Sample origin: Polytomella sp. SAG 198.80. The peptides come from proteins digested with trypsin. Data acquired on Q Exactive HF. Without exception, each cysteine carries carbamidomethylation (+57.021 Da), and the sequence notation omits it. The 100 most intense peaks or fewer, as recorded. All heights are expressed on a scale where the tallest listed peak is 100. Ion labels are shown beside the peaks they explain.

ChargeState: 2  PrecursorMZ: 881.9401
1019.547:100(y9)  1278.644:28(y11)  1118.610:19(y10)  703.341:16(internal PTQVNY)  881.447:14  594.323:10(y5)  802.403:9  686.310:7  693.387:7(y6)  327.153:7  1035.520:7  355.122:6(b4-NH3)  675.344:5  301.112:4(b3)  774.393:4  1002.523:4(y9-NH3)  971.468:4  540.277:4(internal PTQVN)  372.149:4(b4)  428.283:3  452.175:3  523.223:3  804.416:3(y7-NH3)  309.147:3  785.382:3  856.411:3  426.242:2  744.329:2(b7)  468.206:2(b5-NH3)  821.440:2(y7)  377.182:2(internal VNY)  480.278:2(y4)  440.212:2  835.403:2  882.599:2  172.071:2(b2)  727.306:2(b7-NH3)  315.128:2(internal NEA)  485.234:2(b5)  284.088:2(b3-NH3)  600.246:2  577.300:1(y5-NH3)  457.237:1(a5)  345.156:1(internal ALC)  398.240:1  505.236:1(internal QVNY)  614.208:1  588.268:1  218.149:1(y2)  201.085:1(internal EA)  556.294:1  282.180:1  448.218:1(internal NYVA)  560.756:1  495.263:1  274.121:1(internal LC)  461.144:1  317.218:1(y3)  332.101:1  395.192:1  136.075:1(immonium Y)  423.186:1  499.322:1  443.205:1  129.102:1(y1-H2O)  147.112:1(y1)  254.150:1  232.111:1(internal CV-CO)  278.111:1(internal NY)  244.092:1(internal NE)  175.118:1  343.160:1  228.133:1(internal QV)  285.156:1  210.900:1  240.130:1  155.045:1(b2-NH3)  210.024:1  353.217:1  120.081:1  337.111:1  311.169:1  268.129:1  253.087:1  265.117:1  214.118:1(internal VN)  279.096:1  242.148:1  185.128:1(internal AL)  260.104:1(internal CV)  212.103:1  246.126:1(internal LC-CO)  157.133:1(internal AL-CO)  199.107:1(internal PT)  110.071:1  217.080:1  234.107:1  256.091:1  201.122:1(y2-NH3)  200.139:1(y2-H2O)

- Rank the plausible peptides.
  GNEALCVPTQVNYVAK
P(correct): 0.99
Also possible: nothing close